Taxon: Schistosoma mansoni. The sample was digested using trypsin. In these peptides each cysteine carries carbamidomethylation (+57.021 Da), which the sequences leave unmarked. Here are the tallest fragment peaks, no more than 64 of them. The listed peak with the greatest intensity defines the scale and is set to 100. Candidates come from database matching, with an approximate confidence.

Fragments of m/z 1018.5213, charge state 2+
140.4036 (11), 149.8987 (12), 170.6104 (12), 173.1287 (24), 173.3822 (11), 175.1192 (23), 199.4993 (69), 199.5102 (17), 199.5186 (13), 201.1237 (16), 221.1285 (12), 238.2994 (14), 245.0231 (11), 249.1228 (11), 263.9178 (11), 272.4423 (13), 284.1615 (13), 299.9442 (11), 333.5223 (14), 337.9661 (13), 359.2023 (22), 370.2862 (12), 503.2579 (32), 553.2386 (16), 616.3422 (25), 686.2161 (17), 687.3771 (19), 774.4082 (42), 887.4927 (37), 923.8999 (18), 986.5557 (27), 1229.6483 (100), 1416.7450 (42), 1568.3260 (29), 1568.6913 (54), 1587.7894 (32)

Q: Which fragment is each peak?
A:
175.1192  y1
359.2023  y3
503.2579  y5
616.3422  y6
687.3771  y7
774.4082  y8
887.4927  y9
986.5557  y10
1229.6483  y12
1587.7894  y16
201.1237  b2
284.1615  b3-18
173.1287  a2
221.1285  int. TF-28
249.1228  int. TF

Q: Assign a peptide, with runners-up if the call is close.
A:
1. SLTFGDSVQDVLSALGSPSR | 99%

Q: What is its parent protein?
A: UPF0183 protein C16orf70 homolog (A0A5K4FC62), residues 124 to 143.

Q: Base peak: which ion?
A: m/z 1229.6483 corresponds to y12, i.e. the last 12 residues (QDVLSALGSPSR), charge 1+.

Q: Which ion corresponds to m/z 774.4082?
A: The ion y8 gives the peak at m/z 774.4082; it corresponds to the last 8 residues (SALGSPSR), charge 1+.

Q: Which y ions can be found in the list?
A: y1, y3, y5, y6, y7, y8, y9, y10, y12 and y16.